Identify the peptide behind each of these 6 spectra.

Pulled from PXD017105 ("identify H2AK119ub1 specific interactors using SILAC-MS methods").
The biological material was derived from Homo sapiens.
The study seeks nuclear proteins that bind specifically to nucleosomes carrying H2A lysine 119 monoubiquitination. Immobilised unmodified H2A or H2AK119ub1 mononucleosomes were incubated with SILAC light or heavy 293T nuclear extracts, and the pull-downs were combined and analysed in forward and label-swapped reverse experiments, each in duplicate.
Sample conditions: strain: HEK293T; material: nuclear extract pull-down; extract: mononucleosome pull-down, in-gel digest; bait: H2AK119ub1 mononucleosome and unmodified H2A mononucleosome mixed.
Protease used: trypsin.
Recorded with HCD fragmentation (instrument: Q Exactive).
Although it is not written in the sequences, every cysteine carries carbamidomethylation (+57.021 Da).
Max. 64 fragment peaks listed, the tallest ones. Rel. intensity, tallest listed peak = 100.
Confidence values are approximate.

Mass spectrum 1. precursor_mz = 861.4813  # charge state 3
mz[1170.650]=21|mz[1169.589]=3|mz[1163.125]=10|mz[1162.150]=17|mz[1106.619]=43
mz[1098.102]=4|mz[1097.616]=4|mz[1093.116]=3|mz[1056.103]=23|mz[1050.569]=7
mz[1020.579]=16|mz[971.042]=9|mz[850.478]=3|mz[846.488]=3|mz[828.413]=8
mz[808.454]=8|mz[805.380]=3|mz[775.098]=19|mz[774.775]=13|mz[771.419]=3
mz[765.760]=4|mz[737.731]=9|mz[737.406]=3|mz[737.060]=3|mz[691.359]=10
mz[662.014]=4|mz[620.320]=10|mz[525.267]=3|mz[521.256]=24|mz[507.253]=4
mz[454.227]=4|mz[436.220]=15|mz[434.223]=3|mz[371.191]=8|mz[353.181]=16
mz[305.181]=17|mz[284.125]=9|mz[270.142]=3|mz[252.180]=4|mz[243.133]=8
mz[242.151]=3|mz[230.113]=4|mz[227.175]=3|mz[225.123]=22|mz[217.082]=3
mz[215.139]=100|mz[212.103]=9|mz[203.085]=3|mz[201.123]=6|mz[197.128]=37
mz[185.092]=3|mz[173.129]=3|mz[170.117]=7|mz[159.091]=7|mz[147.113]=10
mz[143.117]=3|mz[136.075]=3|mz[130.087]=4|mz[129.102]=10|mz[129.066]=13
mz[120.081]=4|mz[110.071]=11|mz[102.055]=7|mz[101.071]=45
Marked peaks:
101.071: imm Q
102.055: a1
110.071: imm H
129.102: y1-H2O
130.087: y1-NH3
147.113: y1
212.103: internal QT-H2O
215.139: a2
217.082: internal SE
225.123: b2-H2O
227.175: internal LL
230.113: internal QT
242.151: internal IQ
243.133: b2
305.181: y3
353.181: b3-H2O
371.191: b3
434.223: y4
454.227: b4-H2O
521.256: y5
525.267: b5-H2O
620.320: y6
691.359: y7
828.413: y8
971.042: y18^2
1020.579: y19^2
1056.103: y20^2
1097.616: y21-H2O^2
1098.102: y21-NH3^2
1106.619: y21^2
1170.650: y22^2
Top hit: EIQTAVRLLLPGELAKHAVSEGTK with a sodium ion in place of a proton (+21.982 Da); the site is not settled
Assignment confidence: highly likely

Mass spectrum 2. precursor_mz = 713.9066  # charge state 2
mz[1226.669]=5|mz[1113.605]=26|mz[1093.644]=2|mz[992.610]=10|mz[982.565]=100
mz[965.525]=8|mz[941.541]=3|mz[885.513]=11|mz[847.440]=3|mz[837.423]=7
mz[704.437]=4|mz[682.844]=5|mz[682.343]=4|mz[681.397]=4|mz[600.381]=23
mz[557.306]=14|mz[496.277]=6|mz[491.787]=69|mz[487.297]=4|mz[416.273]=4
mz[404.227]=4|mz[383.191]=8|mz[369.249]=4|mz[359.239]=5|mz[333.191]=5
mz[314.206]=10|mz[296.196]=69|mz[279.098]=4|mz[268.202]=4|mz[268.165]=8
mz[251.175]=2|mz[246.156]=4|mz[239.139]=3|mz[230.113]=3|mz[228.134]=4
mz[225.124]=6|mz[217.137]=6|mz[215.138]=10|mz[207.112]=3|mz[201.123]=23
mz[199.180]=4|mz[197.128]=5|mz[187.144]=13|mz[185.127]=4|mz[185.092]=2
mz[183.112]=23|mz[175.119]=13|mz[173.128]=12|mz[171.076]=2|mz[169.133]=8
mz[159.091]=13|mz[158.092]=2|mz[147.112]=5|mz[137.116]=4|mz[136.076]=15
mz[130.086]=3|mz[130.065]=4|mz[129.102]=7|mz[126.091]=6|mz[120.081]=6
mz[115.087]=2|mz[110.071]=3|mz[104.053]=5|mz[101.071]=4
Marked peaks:
101.071: imm Q
104.053: imm M
126.091: imm K(ac)-NH3
158.092: y1-NH3
173.128: a2
175.119: y1
183.112: b2-H2O
185.127: internal LA
187.144: internal TI-CO
197.128: internal TI-H2O
201.123: b2
215.138: internal TI
246.156: y2
268.165: internal PK[+42.0106]
296.196: b3-H2O
314.206: b3
359.239: y3
383.191: internal PK[+42.0106]D
487.297: y4
491.787: y8^2
496.277: internal PK[+42.0106]DI
557.306: y9^2
600.381: y5
885.513: y7
982.565: y8
1113.605: y9
Top hit: VTIMPK[+42.0106]DIQLAR
Assignment confidence: highly likely
Formula: C63H111N17O18S; Bonds covered: 9 of 11

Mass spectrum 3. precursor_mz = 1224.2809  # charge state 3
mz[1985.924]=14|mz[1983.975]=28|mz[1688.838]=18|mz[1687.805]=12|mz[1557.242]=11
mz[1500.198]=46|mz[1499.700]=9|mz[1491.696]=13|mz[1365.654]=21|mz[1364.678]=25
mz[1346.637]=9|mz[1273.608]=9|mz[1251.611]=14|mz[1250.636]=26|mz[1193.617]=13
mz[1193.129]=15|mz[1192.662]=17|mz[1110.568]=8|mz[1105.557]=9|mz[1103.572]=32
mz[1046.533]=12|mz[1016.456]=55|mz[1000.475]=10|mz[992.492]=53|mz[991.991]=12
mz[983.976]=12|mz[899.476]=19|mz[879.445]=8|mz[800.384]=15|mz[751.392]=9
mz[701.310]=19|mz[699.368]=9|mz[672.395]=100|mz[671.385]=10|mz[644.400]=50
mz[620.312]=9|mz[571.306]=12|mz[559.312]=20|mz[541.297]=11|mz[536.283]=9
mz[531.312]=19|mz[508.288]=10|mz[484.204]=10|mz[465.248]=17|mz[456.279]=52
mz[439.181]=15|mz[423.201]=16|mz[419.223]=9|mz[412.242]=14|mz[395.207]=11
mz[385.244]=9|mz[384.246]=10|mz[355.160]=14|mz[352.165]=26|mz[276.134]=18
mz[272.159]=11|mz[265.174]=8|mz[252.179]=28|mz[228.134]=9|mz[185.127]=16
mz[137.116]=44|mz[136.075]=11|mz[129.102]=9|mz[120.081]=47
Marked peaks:
120.081: imm F
136.075: imm Y
185.127: y1
265.174: b3
272.159: y2
276.134: internal AGF
352.165: internal GFF
355.160: internal PEQ
384.246: a4
385.244: y3
412.242: b4
423.201: internal AGFF
439.181: internal PPDE
456.279: y4
465.248: internal GFFL
484.204: internal PEQE
531.312: a5
541.297: b5-H2O
559.312: b5
571.306: y5
620.312: internal PEQEK[+8.0142]
644.400: a6
672.395: b6
699.368: y6
701.310: internal PPDEYV
879.445: y15^2
899.476: y8
983.976: y17-NH3^2
992.492: y17^2
1046.533: y9
1103.572: y10
1110.568: b10
1250.636: y11
1364.678: y12
1491.696: y26-NH3^2
1500.198: y26^2
1983.975: y17
Top hit: K[+8.0142]AGFFLPPDEYVVTDPEQEK[+8.0142]NFGFSLQDALSR[+10.0083]
Assignment confidence: almost certain
Formula: C149[13C]18H246N32[15N]8O52; Bonds covered: 18 of 31; Organism: Homo sapiens

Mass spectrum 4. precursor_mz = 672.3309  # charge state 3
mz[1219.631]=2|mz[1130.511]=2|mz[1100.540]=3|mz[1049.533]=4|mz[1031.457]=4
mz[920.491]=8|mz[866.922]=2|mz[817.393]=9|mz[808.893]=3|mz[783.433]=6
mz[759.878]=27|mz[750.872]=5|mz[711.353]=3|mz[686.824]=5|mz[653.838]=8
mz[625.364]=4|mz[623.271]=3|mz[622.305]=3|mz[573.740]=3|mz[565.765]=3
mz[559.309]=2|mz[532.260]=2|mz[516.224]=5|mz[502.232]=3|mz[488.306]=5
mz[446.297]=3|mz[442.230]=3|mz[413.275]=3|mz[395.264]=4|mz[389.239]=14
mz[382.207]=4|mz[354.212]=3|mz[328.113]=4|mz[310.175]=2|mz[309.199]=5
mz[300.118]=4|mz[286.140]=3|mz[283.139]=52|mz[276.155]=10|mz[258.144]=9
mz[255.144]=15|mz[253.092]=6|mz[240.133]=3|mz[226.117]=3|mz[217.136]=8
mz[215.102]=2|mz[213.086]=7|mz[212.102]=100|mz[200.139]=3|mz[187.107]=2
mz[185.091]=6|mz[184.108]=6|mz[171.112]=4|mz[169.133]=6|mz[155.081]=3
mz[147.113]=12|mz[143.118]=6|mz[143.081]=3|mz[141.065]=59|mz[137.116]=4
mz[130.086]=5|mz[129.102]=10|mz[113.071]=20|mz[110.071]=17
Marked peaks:
110.071: imm H
113.071: a2
129.102: y1-H2O
130.086: y1-NH3
141.065: b2
143.081: internal AA
143.118: internal AV-CO
147.113: y1
171.112: internal AV
184.108: a3
185.091: internal DP-CO
187.107: internal VD-CO
212.102: b3
213.086: internal DP
215.102: internal VD
255.144: a4
258.144: y2-H2O
276.155: y2
283.139: b4
286.140: internal AVD
300.118: internal PDS
328.113: internal DPD
354.212: a5
382.207: b5
389.239: y3
488.306: y4
625.364: y5
653.838: y12^2
711.353: y13^2
750.872: y14-H2O^2
759.878: y14^2
783.433: y7
817.393: y15^2
866.922: y16^2
920.491: y8
1049.533: y9
1219.631: y11
Top hit: [+26.0157]-GGAAVDPDSGLEHSAHVLEK
Assignment confidence: highly likely
Bonds covered: 16 of 19; Organism: Homo sapiens

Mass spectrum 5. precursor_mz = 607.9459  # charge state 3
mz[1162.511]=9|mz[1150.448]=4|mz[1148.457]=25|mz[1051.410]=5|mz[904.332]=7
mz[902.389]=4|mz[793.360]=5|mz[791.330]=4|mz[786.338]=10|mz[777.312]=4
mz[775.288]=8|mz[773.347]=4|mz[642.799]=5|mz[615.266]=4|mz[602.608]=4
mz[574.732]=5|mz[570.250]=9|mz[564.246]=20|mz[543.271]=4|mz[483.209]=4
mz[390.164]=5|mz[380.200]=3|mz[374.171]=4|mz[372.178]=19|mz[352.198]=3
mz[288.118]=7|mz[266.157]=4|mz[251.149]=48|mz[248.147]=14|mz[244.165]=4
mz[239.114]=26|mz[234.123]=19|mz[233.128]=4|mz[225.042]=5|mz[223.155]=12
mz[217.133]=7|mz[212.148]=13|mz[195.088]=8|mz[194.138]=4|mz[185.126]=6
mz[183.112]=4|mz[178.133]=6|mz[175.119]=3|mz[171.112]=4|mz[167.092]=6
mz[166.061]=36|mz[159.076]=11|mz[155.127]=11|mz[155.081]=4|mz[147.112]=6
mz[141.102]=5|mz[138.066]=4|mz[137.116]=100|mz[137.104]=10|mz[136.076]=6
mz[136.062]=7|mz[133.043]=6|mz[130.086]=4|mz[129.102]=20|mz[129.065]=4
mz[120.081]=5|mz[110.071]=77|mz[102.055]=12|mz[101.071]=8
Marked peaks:
102.055: imm E
110.071: imm H
120.081: imm F
133.043: imm C(cam)
137.116: y1-H2O
155.127: y1
194.138: y2-H2O
212.148: y2
223.155: a2
251.149: b2
288.118: internal TGE
352.198: b3
372.178: y3
374.171: internal PFE
483.209: y4-H2O
570.250: y14^3
574.732: y9^2
615.266: y5
775.288: y6
786.338: y13^2
904.332: y7
1051.410: y8
1148.457: y9
Top hit: IHTGEK[+8.0142]PFECNECGK[+8.0142]
Assignment confidence: almost certain
Formula: C63[13C]12H116N18[15N]4O26S2; Bonds covered: 11 of 14

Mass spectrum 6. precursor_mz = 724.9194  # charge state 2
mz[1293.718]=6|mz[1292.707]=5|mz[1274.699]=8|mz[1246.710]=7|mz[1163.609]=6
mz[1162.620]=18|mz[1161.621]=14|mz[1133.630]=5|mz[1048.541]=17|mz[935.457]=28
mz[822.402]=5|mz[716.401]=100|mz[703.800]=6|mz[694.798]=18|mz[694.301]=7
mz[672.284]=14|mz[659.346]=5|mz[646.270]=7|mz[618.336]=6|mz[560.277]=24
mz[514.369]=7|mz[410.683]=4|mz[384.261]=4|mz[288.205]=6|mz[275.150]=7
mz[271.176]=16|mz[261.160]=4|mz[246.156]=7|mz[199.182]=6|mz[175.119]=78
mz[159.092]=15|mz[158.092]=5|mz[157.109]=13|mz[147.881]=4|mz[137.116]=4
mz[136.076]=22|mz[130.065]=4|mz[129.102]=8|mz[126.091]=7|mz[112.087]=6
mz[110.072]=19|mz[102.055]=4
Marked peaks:
102.055: imm E
112.087: imm R-NH3
126.091: imm K(ac)-NH3
136.076: imm Y
157.109: y1-H2O
158.092: y1-NH3
175.119: y1
271.176: y2-NH3
288.205: y2
384.261: y3-NH3
514.369: y4
618.336: b4
716.401: p-NH3^2
935.457: b7
1048.541: b8
1133.630: a9
1161.621: b9
1162.620: b9 iso1
1246.710: a10
1274.699: b10
1292.707: y10
1293.718: y10 iso1
Top hit: RYQK[+42.0106]STELLIR
Assignment confidence: highly likely
Formula: C64H109N19O19; Bonds covered: 6 of 10